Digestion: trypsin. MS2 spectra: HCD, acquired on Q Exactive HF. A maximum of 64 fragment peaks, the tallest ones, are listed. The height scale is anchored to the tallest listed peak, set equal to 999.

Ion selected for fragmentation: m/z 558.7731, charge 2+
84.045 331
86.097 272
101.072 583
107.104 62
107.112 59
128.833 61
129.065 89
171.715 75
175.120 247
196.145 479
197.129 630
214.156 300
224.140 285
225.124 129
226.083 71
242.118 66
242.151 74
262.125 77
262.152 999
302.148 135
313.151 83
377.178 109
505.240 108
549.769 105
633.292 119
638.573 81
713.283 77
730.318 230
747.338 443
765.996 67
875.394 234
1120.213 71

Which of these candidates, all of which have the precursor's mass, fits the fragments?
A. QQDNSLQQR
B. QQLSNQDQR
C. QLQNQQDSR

C = QLQNQQDSR. Count the b and y ions that match: 1 for A, 2 for B and 8 for C.

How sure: 99%
Assigned peaks: y2 = 262.152, a1 = 101.072, y6 = 747.338, imm. Q-NH3 = 84.045, a2 = 214.156, b2-H2O = 224.140, imm. L/I = 86.097, y1 = 175.120, y7 = 875.394, y6-NH3 = 730.318, b2-NH3 = 225.124, y5 = 633.292, y3 = 377.178, y4 = 505.240, precursor-H2O^2 = 549.769, b2 = 242.151